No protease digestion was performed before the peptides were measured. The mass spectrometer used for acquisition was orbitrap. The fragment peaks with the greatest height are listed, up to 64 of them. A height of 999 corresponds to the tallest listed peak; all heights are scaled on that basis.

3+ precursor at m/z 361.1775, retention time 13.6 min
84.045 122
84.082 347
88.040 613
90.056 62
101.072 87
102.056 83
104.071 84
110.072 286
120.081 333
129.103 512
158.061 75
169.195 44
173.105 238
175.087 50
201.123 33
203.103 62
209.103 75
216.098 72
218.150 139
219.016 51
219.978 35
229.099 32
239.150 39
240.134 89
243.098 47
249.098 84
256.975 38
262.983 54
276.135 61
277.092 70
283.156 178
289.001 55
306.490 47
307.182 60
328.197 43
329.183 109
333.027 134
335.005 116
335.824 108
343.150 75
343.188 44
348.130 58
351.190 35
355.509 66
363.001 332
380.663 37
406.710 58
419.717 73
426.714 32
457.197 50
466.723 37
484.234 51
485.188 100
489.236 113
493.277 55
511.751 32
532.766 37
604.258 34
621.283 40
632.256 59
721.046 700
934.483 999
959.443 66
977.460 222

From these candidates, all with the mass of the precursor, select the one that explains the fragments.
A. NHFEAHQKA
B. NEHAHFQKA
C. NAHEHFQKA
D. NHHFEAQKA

The answer is NEHAHFQKA, option B. Matched b and y ions stand at 3 for A, 6 for B, 4 for C and 3 for D.

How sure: firm
Peak identities: 84.045 Imm-E-H2O | 84.082 Imm-K-NH3 | 90.056 y1 | 101.072 Imm-Q | 102.056 Imm-E | 110.072 Imm-H | 120.081 Imm-F | 201.123 y2-NH3 | 216.098 a2 | 218.150 y2 | 328.197 y3-H2O | 329.183 y3-NH3 | 351.190 y6^2+ | 419.717 y7^2+ | 484.234 y8^2+ | 493.277 y4